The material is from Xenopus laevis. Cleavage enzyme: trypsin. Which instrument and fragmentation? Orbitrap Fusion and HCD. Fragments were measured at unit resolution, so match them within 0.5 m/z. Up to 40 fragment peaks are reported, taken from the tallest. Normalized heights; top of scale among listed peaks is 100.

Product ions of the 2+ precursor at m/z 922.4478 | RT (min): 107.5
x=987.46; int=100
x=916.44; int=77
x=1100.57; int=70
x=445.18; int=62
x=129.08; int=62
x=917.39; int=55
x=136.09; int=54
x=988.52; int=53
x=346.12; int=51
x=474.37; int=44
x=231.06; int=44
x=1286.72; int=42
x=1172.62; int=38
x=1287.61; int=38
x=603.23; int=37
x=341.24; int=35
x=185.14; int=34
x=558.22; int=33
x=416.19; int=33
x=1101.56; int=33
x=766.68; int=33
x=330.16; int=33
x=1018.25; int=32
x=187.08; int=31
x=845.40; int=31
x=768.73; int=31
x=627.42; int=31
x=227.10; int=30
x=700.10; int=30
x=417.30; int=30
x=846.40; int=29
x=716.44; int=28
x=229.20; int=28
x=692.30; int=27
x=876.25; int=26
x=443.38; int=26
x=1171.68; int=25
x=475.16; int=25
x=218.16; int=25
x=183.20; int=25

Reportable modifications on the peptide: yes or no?
No, nothing to report.

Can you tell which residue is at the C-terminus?
K = lysine.

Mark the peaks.
218.16,y2+
346.12,y4+
474.37,y6+
603.23,y7+
716.44,y8+
845.40,y9+
916.44,y10+
987.46,y11+
1100.57,y12+
1171.68,y13+
1286.72,y14+
700.10,y15++
231.06,b2+
330.16,b3+
445.18,b4+
558.22,b5+
129.08,y1-H2O+
917.39,y10+ 13C
988.52,y11+ 13C
1101.56,y12+ 13C
1287.61,y14+ 13C

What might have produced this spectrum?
{"DDVDLDALAAEIEGAGAAK": "99%"}